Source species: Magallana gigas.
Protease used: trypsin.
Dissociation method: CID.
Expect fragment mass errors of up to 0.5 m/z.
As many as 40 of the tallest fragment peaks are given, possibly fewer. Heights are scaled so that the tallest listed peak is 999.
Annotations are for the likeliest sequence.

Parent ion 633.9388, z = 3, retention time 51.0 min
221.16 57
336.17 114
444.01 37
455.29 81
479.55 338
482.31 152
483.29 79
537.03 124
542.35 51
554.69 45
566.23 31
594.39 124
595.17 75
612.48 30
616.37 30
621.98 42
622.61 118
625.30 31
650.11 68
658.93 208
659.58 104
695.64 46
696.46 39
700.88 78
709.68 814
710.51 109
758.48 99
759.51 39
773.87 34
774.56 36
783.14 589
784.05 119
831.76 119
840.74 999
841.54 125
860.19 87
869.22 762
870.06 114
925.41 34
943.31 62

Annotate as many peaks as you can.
{"482.31": "y4", "758.48": "y6 +EF", "444.01": "y7++ +K", "479.55": "y8++ +A", "537.03": "y9++ +D", "594.39": "y10++ +D", "658.93": "y11++ +E", "783.14": "y13++ +FT", "840.74": "y14++ +D", "869.22": "y15++ +G", "221.16": "b2 +YG", "336.17": "b3 +D", "483.29": "b4 +F", "943.31": "b8", "773.87": "y13-H2O++", "566.23": "b5-H2O", "925.41": "b8-H2O", "455.29": "a4", "709.68": "y12++ or b12++", "759.51": "y6 M+1"}

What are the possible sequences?
1. YGDFTEDDAKEFGYSR (0.99)